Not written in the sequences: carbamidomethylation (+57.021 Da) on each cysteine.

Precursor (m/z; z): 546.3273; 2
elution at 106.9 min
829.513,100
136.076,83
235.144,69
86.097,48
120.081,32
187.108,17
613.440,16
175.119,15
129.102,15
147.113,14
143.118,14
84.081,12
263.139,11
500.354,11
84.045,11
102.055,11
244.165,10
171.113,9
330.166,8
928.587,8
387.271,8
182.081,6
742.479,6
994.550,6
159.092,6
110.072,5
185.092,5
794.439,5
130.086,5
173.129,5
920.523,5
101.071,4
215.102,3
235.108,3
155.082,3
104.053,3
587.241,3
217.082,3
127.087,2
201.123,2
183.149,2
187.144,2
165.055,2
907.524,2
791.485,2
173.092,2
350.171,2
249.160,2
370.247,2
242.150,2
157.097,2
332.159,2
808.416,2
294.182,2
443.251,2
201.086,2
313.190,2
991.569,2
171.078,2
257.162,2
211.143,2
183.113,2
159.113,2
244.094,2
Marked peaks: 84.05: Imm-E-H2O, 86.10: Imm-L/I, 102.06: Imm-E, 136.08: Imm-Y, 159.11: int. VS-CO, 175.12: y1, 187.11: int. VS, 217.08: int. SE, 235.14: a2, 257.16: y2-NH3, 263.14: b2, 330.17: int. SEL, 332.16: b3-H2O, 350.17: b3, 370.25: y3-NH3, 387.27: y3, 443.25: int. SELI, 500.35: y4, 613.44: y5, 742.48: y6, 829.51: y7, 928.59: y8
Peptide candidates:
* YVSELILVR (prob. 99%)
PTMs: none
Calculated monoisotopic mass: 1090.6386 Da
Precursor mass error: +1.3 ppm
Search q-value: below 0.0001
From protein: Platelet-derived growth factor receptor beta (Pdgfrb, P05622)
Protein positions: 376-384
Taxon: Mus musculus
Residues the ladder does not order: L7-V8

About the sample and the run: The sample material stems from Mus musculus. Conditions of this sample: material: inferior vena cava tissue; time: postoperative day 7. Digest: trypsin. The instrument was Q Exactive HF.